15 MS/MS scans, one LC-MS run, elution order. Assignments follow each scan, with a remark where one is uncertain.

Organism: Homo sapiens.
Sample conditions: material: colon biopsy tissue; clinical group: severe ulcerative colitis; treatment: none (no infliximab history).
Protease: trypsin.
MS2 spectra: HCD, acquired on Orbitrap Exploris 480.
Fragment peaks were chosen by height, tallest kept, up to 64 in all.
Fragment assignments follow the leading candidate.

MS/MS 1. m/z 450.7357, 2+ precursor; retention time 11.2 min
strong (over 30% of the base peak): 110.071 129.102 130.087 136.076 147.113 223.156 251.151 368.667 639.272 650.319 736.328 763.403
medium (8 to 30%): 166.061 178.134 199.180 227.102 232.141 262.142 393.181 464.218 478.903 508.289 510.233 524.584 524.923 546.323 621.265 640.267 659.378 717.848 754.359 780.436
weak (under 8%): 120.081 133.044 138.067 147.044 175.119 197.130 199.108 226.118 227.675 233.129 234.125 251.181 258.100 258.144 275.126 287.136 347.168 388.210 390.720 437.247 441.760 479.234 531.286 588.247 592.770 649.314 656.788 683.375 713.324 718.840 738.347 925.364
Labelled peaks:
y1 147.11
y2 262.14
y3 393.18
y4 464.22
y6 650.32
y7 763.40
b2 251.15
b4 437.25
b5 508.29
b7 754.36
y1-H2O 129.10
y1-NH3 130.09
a2 223.16
int(SVA) 258.14
immonium H 110.07
Ranking:
1) HISVAMDK (0.99)
Share of listed intensity explained: 48%
Backbone bonds with an ion: 6 of 7
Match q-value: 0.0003
Apparently also in the isolation window: YPEYDGR (2+, m/z 450.20): y1 175.12, y2 232.14, y3 347.17, y4 510.23, y5 639.27, y6 736.33

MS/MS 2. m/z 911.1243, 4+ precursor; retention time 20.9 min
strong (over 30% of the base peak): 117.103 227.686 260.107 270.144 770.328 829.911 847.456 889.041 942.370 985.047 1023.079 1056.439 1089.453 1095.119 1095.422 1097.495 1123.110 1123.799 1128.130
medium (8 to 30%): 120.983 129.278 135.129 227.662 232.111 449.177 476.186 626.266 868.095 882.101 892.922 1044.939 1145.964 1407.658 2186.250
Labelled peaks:
y3(2+) 232.11
y4 626.27
y6 770.33
y9 1097.50
y19(2+) 1145.96
y25(3+) 985.05
y26(3+) 1023.08
y29(3+) 1128.13
b2 260.11
b4 476.19
Ranking:
1) VC[Carbamidomethyl]TDVNEC[Carbamidomethyl]TSGQNPC[Carbamidomethyl]HSSTHC[Carbamidomethyl]LNNVGSYQC[Carbamidomethyl]R (0.90)
Share of listed intensity explained: 33%
Backbone bonds with an ion: 9 of 30
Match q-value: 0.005

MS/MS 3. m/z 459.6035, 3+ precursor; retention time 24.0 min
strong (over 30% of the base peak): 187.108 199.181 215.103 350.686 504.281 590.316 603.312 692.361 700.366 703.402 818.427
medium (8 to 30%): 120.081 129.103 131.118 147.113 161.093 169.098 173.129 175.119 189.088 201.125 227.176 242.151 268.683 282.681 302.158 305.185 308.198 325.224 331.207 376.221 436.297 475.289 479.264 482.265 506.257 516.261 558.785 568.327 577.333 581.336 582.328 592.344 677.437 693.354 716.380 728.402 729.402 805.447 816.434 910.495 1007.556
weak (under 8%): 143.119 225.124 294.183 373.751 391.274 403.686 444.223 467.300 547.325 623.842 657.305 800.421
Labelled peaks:
y1 175.12
y4 506.26
y5 603.31
y5(2+) 302.16
y6 700.37
y6(2+) 350.69
y8 910.50
y9 1007.56
y9(2+) 504.28
y10(2+) 568.33
b2 242.15
b4 467.30
b5(2+) 282.68
b6 677.44
y11-NH3(2+) 623.84
b2-NH3 225.12
b5-NH3 547.33
int(PPL) 308.20
Ranking:
1) IQKPPLPPTTER (0.99)
Share of listed intensity explained: 32%
Backbone bonds with an ion: 8 of 11
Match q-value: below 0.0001
Apparently also in the isolation window: VDLDVAGTK (2+, m/z 459.25): y1 147.11, b2 215.10, y3 305.19, y4 376.22, y5 475.29, y6 590.32, y7 703.40, y8 818.43

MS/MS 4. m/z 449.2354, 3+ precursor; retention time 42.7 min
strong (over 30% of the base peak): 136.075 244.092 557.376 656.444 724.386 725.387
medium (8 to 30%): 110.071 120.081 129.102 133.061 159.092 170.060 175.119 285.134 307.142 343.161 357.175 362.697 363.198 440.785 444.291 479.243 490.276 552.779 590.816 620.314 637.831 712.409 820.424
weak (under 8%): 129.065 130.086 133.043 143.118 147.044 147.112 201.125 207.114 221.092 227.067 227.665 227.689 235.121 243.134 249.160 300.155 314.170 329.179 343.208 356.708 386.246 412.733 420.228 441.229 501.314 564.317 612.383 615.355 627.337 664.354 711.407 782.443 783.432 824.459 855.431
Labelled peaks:
y1 147.11
y2 307.14
y3 420.23
y7 820.42
y8(2+) 479.24
y9(2+) 552.78
y11(2+) 637.83
b2 129.07
y1-H2O 129.10
y1-NH3 130.09
immonium H 110.07
immonium F 120.08
immonium C(cam) 133.04
Ranking:
1) AGLFHGTELLC[Carbamidomethyl]K (0.90)
Share of listed intensity explained: 15%
Backbone bonds with an ion: 8 of 11
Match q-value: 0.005
Apparently also in the isolation window: YGGELVPHFPAR (3+, m/z 448.23): y1 175.12, b2 221.09, y3 343.21, y4 490.28, y5 627.34, y6 724.39

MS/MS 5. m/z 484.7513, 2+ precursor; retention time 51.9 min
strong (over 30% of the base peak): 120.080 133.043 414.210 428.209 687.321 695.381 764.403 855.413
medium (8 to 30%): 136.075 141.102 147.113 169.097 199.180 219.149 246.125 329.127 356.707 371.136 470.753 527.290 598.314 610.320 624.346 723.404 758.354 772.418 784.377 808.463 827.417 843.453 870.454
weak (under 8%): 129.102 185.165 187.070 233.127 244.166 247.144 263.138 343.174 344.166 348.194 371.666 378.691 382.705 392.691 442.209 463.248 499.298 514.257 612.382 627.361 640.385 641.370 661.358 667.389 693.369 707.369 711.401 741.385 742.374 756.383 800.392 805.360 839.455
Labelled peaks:
y5 598.31
y6 711.40
y7 839.46
b4 428.21
y6-H2O 693.37
Ranking:
1) EQIGQTHR (0.90)
Share of listed intensity explained: 15%
Backbone bonds with an ion: 4 of 7
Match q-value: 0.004

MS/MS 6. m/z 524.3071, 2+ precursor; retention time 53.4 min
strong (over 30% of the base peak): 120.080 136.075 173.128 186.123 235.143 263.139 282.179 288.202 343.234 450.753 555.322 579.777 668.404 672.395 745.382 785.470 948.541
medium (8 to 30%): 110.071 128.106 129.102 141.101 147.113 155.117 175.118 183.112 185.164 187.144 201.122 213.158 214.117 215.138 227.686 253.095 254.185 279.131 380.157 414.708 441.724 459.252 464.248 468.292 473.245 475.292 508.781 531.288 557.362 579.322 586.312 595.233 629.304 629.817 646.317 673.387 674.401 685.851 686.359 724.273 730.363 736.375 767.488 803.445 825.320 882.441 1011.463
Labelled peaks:
y1 147.11
y3 343.23
y5 557.36
y6 672.40
y7 785.47
y8 948.54
b2 263.14
y1-H2O 129.10
b4-H2O 473.25
a2 235.14
immonium Y 136.08
Ranking:
1) VYLDLTPVK (0.99)
Share of listed intensity explained: 27%
Backbone bonds with an ion: 6 of 8
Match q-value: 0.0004
Apparently also in the isolation window: VTLVFEHVDQDLR (3+, m/z 524.28): y1 175.12, b2 201.12, y2 288.20, y4 531.29, y5 646.32, y6 745.38, y7 882.44

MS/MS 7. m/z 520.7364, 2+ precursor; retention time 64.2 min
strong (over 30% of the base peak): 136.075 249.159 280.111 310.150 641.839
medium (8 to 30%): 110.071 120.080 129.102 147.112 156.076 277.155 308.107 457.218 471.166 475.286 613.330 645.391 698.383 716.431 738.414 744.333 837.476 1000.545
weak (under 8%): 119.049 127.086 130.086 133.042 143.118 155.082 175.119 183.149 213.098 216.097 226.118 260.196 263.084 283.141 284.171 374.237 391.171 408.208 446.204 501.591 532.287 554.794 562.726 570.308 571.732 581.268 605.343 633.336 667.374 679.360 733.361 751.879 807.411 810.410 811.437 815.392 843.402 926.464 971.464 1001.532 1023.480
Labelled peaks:
y1 156.08
y2 213.10
y3 310.15
y4 457.22
y5 570.31
y6 733.36
b2 308.11
b3 471.17
a1 133.04
a2 280.11
int(PG-CO) 127.09
int(PG) 155.08
int(YL-CO) 249.16
int(YL) 277.16
immonium H 110.07
immonium F 120.08
immonium Y 136.08
Ranking:
1) C[Carbamidomethyl]FYLFPGH (0.99)
Share of listed intensity explained: 50%
Backbone bonds with an ion: 6 of 7
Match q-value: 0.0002

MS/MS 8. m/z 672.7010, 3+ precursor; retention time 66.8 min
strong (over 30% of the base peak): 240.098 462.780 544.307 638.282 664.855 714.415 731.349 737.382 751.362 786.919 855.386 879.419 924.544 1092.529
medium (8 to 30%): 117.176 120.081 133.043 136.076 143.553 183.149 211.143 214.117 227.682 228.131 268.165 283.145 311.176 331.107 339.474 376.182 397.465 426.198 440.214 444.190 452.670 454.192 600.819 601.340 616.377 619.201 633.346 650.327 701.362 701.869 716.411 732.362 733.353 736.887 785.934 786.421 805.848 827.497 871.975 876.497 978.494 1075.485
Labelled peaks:
y5 544.31
y7 714.42
y8 827.50
y9 924.54
y9(2+) 462.78
b6 638.28
b7 751.36
b8 879.42
b9 978.49
b10 1092.53
b7-H2O 733.35
int(PLG) 268.17
Ranking:
1) APEEPNIQVNPLGIPVNSK (0.90)
Share of listed intensity explained: 40%
Backbone bonds with an ion: 8 of 18
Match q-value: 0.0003

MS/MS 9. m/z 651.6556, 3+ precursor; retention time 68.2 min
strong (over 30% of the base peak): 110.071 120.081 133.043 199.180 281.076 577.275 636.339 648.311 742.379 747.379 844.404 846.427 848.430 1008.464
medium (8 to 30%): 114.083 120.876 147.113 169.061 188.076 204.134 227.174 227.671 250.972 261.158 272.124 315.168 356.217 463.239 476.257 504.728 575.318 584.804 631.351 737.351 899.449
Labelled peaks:
y1 147.11
y2 204.13
y4 463.24
y5 577.28
y6 648.31
y7 747.38
y8 848.43
y9 1008.46
y9(2+) 504.73
b3 315.17
b5 575.32
b8 846.43
y14-H2O(2+) 737.35
int(FL) 261.16
int(VDG) 272.12
immonium F 120.08
immonium C(cam) 133.04
Ranking:
1) VSQFLVDGVC[Carbamidomethyl]TVANC[Carbamidomethyl]VGK (0.99)
Share of listed intensity explained: 57%
Backbone bonds with an ion: 11 of 17
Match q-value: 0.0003

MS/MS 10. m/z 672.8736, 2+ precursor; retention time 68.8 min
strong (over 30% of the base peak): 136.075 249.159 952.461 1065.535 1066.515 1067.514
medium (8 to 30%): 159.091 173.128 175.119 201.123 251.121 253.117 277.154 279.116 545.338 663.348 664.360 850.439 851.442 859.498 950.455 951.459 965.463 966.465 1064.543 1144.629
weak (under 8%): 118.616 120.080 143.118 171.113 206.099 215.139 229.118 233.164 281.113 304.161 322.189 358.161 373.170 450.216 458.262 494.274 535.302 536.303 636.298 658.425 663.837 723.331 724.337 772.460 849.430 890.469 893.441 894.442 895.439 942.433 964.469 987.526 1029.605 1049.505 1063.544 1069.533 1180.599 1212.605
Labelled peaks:
y1 175.12
y5 545.34
y6 658.43
y7 772.46
y8 859.50
y10 1029.61
y11 1144.63
b2 201.12
b4 373.17
a2 173.13
p-NH3(2+) 664.36
Ranking:
1) SLDGISNIGSIIR (0.90)
Share of listed intensity explained: 13%
Backbone bonds with an ion: 8 of 12
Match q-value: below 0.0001

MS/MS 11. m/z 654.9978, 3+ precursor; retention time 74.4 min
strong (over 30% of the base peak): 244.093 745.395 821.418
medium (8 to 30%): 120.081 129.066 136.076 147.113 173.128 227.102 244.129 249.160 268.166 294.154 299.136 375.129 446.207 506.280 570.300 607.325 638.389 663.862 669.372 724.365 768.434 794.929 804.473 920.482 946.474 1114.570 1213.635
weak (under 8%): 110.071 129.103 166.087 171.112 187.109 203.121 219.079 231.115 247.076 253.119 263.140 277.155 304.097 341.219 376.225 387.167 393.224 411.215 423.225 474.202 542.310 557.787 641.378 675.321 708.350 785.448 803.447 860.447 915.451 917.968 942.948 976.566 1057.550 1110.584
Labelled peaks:
y1 147.11
y3 423.23
y4 570.30
y6 724.37
y7 821.42
y7(2+) 411.22
y8 920.48
y9 1057.55
y10 1114.57
y10(2+) 557.79
y11 1213.64
y11(2+) 607.33
y12(2+) 663.86
y13(2+) 745.40
y14(2+) 794.93
y15(2+) 860.45
y16(2+) 917.97
y17(2+) 946.47
b2 129.07
b3 244.09
b4 375.13
b5 474.20
y1-H2O 129.10
a5 446.21
int(MV-CO) 203.12
int(DM-CO) 219.08
int(MV) 231.12
int(DM) 247.08
int(YI-CO) 249.16
int(VY) 263.14
int(YI) 277.16
int(VGH) 294.15
int(GDM) 304.10
int(VYI) 376.23
int(VGHV) 393.22
immonium H 110.07
immonium F 120.08
immonium Y 136.08
Ranking:
1) AGDMVYIVGHVPPGFFEK (0.99)
Share of listed intensity explained: 67%
Backbone bonds with an ion: 15 of 17
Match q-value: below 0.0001

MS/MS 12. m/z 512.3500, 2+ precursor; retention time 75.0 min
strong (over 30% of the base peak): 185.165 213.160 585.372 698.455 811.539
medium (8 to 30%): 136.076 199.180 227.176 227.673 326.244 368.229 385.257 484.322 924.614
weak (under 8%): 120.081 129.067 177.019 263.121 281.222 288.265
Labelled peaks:
y5 585.37
y6 698.46
y7 811.54
b2 213.16
b3 326.24
a2 185.17
Ranking:
1) IVLILPLDK (0.80)

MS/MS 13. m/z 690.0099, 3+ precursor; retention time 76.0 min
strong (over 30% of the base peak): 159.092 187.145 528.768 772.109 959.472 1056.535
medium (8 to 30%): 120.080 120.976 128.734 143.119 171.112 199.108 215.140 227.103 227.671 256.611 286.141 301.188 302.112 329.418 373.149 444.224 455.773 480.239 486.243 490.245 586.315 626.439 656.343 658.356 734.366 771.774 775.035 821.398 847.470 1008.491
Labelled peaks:
y3 490.25
y5 734.37
y7 959.47
y7(2+) 480.24
y8 1056.54
y8(2+) 528.77
b2 171.11
b3 286.14
b6 656.34
a2 143.12
int(DW) 302.11
int(ADW) 373.15
immonium W 159.09
Ranking:
1) VADWLAQNNPPQMLWER (0.90)
Share of listed intensity explained: 52%
Backbone bonds with an ion: 7 of 16
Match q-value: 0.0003

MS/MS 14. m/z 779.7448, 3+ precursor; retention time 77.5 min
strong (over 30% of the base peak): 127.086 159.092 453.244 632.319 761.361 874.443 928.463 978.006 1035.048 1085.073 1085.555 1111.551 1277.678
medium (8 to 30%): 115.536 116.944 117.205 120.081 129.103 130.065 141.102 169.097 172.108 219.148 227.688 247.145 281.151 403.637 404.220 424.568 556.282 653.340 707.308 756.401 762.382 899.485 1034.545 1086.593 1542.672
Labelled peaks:
y4 404.22
y6 632.32
y7 761.36
y8 874.44
y16(2+) 928.46
y17(2+) 978.01
y18(2+) 1034.55
y19(2+) 1085.07
b2 169.10
b12 1277.68
a2 141.10
immonium W 159.09
y18(2+) isotope 1035.05
Ranking:
1) APTLVWRPGGELWIEPMGTAR (0.90)
Share of listed intensity explained: 52%
Backbone bonds with an ion: 9 of 20
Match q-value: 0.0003

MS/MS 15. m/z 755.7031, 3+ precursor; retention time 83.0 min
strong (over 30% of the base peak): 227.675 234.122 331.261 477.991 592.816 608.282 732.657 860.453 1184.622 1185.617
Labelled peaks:
y7 860.45
y10 1184.62
y10(2+) 592.82
b5 608.28
a2 234.12
y10 isotope 1185.62
Ranking:
1) NFFQALDNMPNLQELDISR (0.60)